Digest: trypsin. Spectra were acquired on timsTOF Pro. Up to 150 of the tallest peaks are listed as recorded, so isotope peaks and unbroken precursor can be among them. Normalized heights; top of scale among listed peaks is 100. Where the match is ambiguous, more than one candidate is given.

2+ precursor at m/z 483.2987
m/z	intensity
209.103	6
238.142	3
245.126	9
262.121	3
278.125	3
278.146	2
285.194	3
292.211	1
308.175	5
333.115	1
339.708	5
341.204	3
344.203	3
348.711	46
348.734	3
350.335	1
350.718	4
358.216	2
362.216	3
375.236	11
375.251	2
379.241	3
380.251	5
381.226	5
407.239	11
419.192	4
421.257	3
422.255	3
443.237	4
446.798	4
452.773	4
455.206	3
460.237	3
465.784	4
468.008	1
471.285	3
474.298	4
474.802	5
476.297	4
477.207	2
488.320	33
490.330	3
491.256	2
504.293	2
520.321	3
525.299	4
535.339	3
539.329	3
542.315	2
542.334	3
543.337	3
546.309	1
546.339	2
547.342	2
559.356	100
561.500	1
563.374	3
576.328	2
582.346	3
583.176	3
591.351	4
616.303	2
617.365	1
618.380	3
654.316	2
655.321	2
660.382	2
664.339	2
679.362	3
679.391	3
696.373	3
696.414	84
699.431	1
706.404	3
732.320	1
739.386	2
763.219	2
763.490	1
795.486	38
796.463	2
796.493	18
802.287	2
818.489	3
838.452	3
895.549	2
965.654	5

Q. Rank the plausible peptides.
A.
- AVVHALLSR [99%]

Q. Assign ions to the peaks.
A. HA internal at 209.103; y2-NH3 at 245.126; y6-H2O(2+) at 339.708; y6(2+) at 348.711; y3 at 375.236; b4 at 407.239; VHAL internal at 421.257; y4-NH3 at 471.285; precursor-H2O(2+) at 474.298; precursor-H2O(2+) 13C at 474.802; y4 at 488.320; y5-NH3 at 542.334; y5 at 559.356; y6-NH3 at 679.391; y6 at 696.414; y7 at 795.486; y7 13C at 796.493

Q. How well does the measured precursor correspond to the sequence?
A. The error is +1.1 ppm, given a calculated m/z of 483.2982.

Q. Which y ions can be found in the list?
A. y3, y4, y5, y6 and y7.